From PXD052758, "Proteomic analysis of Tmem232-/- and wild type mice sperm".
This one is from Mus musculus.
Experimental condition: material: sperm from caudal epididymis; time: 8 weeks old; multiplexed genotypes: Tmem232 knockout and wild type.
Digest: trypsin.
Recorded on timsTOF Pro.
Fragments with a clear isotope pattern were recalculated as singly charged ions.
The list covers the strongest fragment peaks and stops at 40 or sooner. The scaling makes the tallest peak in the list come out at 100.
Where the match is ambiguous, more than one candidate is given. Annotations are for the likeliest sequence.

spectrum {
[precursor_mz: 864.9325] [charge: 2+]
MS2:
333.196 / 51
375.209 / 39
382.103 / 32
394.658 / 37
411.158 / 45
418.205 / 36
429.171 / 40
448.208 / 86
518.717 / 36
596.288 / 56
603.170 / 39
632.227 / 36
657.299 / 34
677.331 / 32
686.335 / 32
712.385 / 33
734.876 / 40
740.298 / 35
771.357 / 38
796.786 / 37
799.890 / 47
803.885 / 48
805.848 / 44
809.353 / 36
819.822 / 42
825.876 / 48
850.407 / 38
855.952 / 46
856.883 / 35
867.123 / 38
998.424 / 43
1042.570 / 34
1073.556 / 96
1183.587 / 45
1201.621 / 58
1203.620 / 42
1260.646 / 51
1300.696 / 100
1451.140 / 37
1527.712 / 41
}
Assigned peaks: 411.158 b4-H2O, 429.171 b4, 448.208 y4, 734.876 y15-NH3++, 1073.556 y11, 1183.587 y12-H2O, 1201.621 y12, 1300.696 y13
Call: NEGQVQGADVLAVN[Deamidated]GTR
Est. probability: 0.50